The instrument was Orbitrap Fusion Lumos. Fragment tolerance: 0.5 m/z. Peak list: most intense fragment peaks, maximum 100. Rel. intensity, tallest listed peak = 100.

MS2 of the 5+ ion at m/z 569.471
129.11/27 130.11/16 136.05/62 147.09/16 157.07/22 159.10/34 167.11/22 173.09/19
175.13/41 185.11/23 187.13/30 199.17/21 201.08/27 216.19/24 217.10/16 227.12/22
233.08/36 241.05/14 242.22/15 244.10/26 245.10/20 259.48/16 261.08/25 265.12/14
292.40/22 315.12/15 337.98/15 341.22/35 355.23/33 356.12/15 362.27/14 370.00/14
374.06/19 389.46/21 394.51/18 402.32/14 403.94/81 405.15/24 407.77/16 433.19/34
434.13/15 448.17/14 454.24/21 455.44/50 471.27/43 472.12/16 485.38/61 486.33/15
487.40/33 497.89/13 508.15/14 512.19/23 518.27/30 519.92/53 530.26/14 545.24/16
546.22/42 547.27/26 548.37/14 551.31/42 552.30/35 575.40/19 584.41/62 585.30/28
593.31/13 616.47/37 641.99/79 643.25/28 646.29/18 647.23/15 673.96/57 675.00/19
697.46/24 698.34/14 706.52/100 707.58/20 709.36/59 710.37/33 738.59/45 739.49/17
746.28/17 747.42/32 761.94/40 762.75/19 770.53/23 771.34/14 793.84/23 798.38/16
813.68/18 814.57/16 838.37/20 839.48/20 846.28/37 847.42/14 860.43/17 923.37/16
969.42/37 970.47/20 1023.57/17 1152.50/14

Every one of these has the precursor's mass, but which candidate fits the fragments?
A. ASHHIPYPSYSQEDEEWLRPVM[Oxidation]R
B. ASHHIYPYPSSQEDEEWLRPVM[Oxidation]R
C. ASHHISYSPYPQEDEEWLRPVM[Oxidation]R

Option B: ASHHIYPYPSSQEDEEWLRPVM[Oxidation]R. The number of matched b and y ions is 19 for A, 22 for B and 14 for C.

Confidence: 0.99
Explained peaks: {"403.94": "b7++", "136.05": "imm(Y)", "485.38": "b8++", "709.36": "b6+", "738.59": "y11++", "546.22": "b5+", "175.13": "y1+", "846.28": "y13++", "969.42": "b8+", "616.47": "y9++", "433.19": "b4+", "710.37": "b6+ iso1", "355.23": "b6++", "487.40": "y7++", "518.27": "y4+", "157.07": "y1-H2O+", "970.47": "b8+ iso1"}